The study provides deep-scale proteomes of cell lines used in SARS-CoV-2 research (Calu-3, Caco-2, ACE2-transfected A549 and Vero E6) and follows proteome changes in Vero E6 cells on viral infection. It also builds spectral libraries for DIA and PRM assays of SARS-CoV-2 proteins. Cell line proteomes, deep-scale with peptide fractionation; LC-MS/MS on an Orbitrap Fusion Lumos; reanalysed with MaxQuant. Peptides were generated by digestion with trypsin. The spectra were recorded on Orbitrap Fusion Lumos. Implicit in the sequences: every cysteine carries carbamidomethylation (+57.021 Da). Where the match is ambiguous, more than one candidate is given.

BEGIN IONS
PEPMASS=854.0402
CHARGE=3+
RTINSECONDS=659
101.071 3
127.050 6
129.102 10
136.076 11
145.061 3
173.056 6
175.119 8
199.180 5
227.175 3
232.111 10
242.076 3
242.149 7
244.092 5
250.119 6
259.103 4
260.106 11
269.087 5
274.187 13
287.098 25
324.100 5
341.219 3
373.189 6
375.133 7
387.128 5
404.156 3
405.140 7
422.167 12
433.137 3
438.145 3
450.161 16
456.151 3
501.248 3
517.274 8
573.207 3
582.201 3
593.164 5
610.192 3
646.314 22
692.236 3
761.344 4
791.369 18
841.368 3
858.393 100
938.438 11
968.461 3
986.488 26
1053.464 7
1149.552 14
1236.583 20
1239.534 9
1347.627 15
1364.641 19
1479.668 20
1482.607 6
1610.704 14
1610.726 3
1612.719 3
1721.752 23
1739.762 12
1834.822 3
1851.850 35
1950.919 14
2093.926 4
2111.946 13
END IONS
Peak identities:
175.119 → y1
274.187 → y2
517.274 → y4
646.314 → y5
761.344 → y6
858.393 → y7
986.488 → y8
1149.552 → y9
1236.583 → y10
1364.641 → y11
1479.668 → y12
1610.704 → y13
1851.850 → y15
1950.919 → y16
841.368 → y7-NH3
1347.627 → y11-NH3
1721.752 → y14-NH3
1834.822 → y15-NH3
2093.926 → y17-NH3
269.087 → b3-NH3
232.111 → int(CV-CO)
242.149 → int(LQ)
244.092 → int(DQ)
260.106 → int(CV)
324.100 → int(YC)
341.219 → int(VLQ)
373.189 → int(CVL)
375.133 → int(QMD)
438.145 → int(NYC)
501.248 → int(CVLQ)
101.071 → immonium Q
136.076 → immonium Y
Proposed peptide: NGNYCVLQMDQSYKPDENEVR as its M+1 isotope
Chance of being right: 90%
Elemental formula: C106H163N31O39S2; Bond coverage: 14 of 20; Observed mass: 2559.099 Da (M+1 peak); Stretches of unproven order: N1-C5, L7-Q8, N18-E19